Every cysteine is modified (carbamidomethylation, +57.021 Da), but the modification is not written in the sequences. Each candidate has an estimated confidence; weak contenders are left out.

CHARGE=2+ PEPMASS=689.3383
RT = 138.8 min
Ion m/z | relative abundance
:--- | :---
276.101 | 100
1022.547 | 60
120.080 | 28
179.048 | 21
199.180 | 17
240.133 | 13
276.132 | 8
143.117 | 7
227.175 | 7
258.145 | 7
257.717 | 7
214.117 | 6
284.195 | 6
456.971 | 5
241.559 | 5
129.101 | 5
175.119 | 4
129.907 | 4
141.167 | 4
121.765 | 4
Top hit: LLGFLDVENTPC
How sure: likely
Measured neutral mass: 1376.662 Da
Peak annotations: 276.101 -> y2, 120.080 -> F immonium, 179.048 -> y1, 199.180 -> a2, 227.175 -> b2, 284.195 -> b3

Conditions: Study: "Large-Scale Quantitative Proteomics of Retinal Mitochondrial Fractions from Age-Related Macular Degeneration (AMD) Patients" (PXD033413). The sample was obtained from Homo sapiens. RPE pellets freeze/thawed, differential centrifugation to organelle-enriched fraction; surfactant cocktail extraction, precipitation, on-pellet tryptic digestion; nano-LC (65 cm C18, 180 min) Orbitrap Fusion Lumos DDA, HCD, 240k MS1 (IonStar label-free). Sample conditions: material: retinal pigment epithelium, organelle-enriched fraction; clinical group: early AMD (Minnesota Grading System stage 2). Digestion: trypsin. Spectrometer: Orbitrap Fusion Lumos.